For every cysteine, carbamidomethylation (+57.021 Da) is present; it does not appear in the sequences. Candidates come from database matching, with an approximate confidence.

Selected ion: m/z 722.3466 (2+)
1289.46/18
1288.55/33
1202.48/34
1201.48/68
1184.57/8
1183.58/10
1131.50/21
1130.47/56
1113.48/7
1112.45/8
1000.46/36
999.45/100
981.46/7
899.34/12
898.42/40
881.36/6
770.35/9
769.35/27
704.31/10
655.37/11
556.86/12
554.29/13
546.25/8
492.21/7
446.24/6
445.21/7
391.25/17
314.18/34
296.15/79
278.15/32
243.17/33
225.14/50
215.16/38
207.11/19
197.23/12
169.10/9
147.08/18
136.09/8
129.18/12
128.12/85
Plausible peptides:
* (ac)-LSAMTENTYLMK	fairly confident, 85%
Precursor error: +0.1 ppm
Cleavages seen: 11 of 11
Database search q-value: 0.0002
Precursor neutral mass: 1442.679 Da
Order not shown by the fragments: none
Peak annotations: 128.12 is a1, 136.09 is imm(Y), 147.08 is y1, 215.16 is a2, 225.14 is b2-H2O, 243.17 is b2, 278.15 is y2, 296.15 is b3-H2O, 314.18 is b3, 391.25 is y3, 445.21 is b4, 546.25 is b5, 554.29 is y4, 556.86 is y9-H2O++, 655.37 is y5, 769.35 is y6, 770.35 is y6 13C, 881.36 is y7-NH3, 898.42 is y7, 899.34 is y7 13C, 981.46 is y8-H2O, 999.45 is y8, 1000.46 is y8 13C, 1112.45 is y9-H2O, 1130.47 is y9, 1131.50 is y9 13C, 1183.58 is y10-H2O, 1201.48 is y10, 1202.48 is y10 13C, 1288.55 is y11, 1289.46 is y11 13C

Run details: Material from Danio rerio was analysed. Sample details: material: extracellular vesicles. Digestion was done with trypsin. MS instrument: LTQ Orbitrap | fragmentation: HCD. MS2 resolution: low (0.5 m/z tolerance).